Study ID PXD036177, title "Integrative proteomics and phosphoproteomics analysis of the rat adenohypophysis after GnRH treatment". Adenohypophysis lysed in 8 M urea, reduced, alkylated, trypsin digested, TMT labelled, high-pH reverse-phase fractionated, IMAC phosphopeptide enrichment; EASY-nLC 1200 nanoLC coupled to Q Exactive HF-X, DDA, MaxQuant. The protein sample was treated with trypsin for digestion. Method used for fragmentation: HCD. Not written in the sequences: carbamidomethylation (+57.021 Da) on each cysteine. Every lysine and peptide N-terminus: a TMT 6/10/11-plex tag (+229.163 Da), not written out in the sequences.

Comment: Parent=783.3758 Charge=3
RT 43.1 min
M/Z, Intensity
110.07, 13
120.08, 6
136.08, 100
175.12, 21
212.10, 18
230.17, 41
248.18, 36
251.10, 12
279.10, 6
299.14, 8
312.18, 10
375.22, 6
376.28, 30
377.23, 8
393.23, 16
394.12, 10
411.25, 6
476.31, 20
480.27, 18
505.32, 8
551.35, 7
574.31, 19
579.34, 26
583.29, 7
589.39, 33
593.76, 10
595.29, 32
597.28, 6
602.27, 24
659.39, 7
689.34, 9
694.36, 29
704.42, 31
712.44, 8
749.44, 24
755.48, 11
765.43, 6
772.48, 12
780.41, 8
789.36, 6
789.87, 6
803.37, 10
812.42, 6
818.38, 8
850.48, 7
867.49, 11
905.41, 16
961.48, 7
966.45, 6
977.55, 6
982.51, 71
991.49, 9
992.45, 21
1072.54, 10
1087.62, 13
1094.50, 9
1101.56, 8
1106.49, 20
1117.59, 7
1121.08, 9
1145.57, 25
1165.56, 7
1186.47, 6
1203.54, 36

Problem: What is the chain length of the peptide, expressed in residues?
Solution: 17 residues in total.

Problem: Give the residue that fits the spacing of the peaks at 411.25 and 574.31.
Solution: The residue matching the gap of 163.06 is tyrosine (Y), residue mass 163.06.

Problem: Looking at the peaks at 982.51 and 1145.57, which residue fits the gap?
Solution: The observed gap, 163.06, agrees with the residue mass of tyrosine (Y), 163.06.

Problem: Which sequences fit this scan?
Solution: FVIN[Deamidated]YDYPNSSEDYVHR
P(correct): 0.99

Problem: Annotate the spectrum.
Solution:
110.07	immonium H
120.08	immonium F
136.08	immonium Y
175.12	y(1)
212.10	internal-PN
230.17	whole tag
251.10	internal-N[Deamidated]Y-CO
279.10	internal-N[Deamidated]Y
299.14	internal-PNS
312.18	y(2)
393.23	y(3)-H2O
394.12	internal-N[Deamidated]YD
411.25	y(3)
476.31	b(2)
574.31	y(4)
589.39	b(3)
593.76	y(10)-NH3 2+
602.27	y(10) 2+
689.34	y(5)
704.42	b(4)
818.38	y(6)
867.49	b(5)
905.41	y(7)
982.51	b(6)
992.45	y(8)
1106.49	y(9)
1145.57	b(7)
1203.54	y(10)

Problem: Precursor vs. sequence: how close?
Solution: The theoretical value, m/z 783.3726, yields a relative error of +4.1 ppm.